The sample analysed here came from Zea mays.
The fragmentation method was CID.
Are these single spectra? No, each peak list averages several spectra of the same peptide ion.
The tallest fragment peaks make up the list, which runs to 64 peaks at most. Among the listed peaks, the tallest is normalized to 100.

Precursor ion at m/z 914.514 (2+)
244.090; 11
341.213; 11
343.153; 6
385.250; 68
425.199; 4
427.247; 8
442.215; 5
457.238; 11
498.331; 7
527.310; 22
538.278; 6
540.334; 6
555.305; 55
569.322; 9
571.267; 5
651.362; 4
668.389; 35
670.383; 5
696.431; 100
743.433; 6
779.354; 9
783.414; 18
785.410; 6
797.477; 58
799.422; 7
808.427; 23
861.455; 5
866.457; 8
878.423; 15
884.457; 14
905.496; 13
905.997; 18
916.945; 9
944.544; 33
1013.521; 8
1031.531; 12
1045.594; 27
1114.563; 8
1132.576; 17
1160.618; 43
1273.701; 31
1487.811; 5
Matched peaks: 385.25 (y3 +PLR), 498.33 (y4 +I), 696.43 (y6 +PT), 797.48 (y7 +T), 944.54 (y8 +F), 1045.59 (y9 +T), 1160.62 (y10 +D), 1273.70 (y11 +L), 808.43 (y14^2 +QDV), 341.21 (b3 +VLQ), 555.31 (b5 +DV), 668.39 (b6 +L), 783.41 (b7 +D), 884.46 (b8 +T), 1031.53 (b9 +F), 1132.58 (b10 +T), 799.42 (y14-H2O^2), 538.28 (b5-NH3), 651.36 (b6-NH3), 866.46 (b8-H2O), 1013.52 (b9-H2O), 1114.56 (b10-H2O), 527.31 (a5), 905.50 (prec-H2O^2), 906.00 (prec-NH3^2), 244.09 (internal QD), 343.15 (internal QDV)
Putative IDs:
  VLQDVLDTFTPTIPLR - 99%
Backbone bonds with an ion: 10 of 15
Stretches of unproven order: V1-L2, D4-V5, P11-T12, P14-R16